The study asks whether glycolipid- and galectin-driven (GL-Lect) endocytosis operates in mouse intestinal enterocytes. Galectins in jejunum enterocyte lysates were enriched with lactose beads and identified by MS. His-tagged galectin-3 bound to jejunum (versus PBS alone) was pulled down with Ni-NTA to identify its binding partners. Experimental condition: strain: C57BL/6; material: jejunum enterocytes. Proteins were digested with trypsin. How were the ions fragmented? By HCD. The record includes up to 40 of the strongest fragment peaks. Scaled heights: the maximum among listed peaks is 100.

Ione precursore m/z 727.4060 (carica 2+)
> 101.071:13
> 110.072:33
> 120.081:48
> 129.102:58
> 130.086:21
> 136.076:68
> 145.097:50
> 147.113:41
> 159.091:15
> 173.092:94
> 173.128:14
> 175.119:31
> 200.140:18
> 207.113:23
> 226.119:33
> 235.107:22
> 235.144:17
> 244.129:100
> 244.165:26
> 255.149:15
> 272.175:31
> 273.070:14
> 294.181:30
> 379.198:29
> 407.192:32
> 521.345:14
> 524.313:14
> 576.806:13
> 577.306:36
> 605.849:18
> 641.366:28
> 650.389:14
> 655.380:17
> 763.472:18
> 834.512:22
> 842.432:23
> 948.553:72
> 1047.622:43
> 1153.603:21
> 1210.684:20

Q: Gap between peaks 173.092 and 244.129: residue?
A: Observed 71.037, residue mass 71.037, matched to alanine (A).

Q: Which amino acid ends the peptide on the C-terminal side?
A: Lysine [K].

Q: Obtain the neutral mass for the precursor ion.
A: Subtract 1.00728 from the m/z and multiply the result by 2: 1452.797 Da.

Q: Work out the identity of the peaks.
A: 244.13 = b3; 173.09 = b2; 948.55 = y8; 136.08 = immonium Y; 129.10 = y1-H2O; 145.10 = a2; 120.08 = immonium F; 1047.62 = y9; 147.11 = y1; 226.12 = b3-H2O; 407.19 = b4; 294.18 = y2; 379.20 = a4; 641.37 = y11^2+; 207.11 = int AY-CO; 235.11 = int AY; 834.51 = y7; 130.09 = y1-NH3; 1210.68 = y10; 605.85 = y10^2+; 763.47 = y6; 521.35 = y4; 524.31 = y9^2+; 650.39 = y5

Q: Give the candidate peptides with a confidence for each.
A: {"TAAYVNAIEKVFK": "very strong, 99%"}

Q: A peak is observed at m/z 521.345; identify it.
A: The peak at m/z 521.345 is the ion y4, which here means the last 4 residues (KVFK), charge 1+.

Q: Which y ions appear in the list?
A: y1, y2, y4, y5, y6, y7, y8, y9, y10 and y11.

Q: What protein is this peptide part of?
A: Glutamate dehydrogenase 1, mitochondrial (Glud1, P26443), residues 536 to 548.